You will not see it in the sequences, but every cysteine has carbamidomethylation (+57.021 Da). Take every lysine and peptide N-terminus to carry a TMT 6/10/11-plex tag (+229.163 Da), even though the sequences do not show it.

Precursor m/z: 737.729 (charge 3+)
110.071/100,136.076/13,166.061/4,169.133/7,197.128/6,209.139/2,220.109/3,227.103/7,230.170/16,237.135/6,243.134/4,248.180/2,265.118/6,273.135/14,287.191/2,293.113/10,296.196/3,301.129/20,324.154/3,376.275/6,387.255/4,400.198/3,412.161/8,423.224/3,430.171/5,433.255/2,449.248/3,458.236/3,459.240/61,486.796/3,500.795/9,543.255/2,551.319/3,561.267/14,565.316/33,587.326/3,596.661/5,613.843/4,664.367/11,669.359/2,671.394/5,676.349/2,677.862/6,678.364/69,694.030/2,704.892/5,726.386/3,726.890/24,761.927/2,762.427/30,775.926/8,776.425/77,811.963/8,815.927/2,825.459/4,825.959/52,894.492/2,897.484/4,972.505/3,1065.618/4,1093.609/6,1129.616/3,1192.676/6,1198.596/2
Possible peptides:
* GGDPSKEPEPVVHYEI, 99%
Modifications: only the fixed ones | Elemental formula: C94[13C]8H157N21[15N]2O31 | Calculated mass: 2210.1625 Da | Explained intensity: 82% | Backbone bonds with an ion: 10 of 15 | Order not fixed by the main ion series: G2-D3, P4-K6, Y14-I16
Fragment matches:
110.071/100 = immonium H,136.076/13 = immonium Y,166.061/4 = ?,169.133/7 = int PV-CO,197.128/6 = int PV,209.139/2 = int VH-CO,220.109/3 = ?,227.103/7 = int EP,230.170/16 = cleaved tag,237.135/6 = int VH,243.134/4 = y2-H2O,248.180/2 = ?,265.118/6 = int YE-CO,273.135/14 = int HY-CO,287.191/2 = b1,293.113/10 = int YE,296.196/3 = int PVV,301.129/20 = int HY,324.154/3 = int PEP,376.275/6 = ?,387.255/4 = ?,400.198/3 = int VHY,412.161/8 = int HYE-H2O,423.224/3 = int PEPV,430.171/5 = int HYE,433.255/2 = int PVVH,449.248/3 = ?,458.236/3 = ?,459.240/61 = b3,486.796/3 = ?,500.795/9 = b6 2+,543.255/2 = y4-H2O,551.319/3 = ?,561.267/14 = y4,565.316/33 = b7 2+,587.326/3 = ?,596.661/5 = ?,613.843/4 = b8 2+,664.367/11 = ?,669.359/2 = b9-H2O 2+,671.394/5 = int PSKE,676.349/2 = ?,677.862/6 = ?,678.364/69 = b9 2+,694.030/2 = ?,704.892/5 = ?,726.386/3 = ?,726.890/24 = b10 2+,761.927/2 = ?,762.427/30 = ?,775.926/8 = y11-H2O 2+,776.425/77 = b11 2+,811.963/8 = ?,815.927/2 = ?,825.459/4 = ?,825.959/52 = b12 2+,894.492/2 = b13 2+,897.484/4 = int PSKEPE,972.505/3 = ?,1065.618/4 = ?,1093.609/6 = ?,1129.616/3 = b7,1192.676/6 = ?,1198.596/2 = ?

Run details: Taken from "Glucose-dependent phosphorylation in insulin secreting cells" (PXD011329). The material is from Rattus norvegicus. Sample conditions: strain: INS-1E; material: cell lysate; medium: Krebs-Ringer bicarbonate HEPES buffer; multiplexed conditions: high glucose 16.7 mM and low glucose 2.5 mM at 5, 30 and 60 min. Digestion protease: trypsin. Instrument of acquisition: LTQ Orbitrap Elite.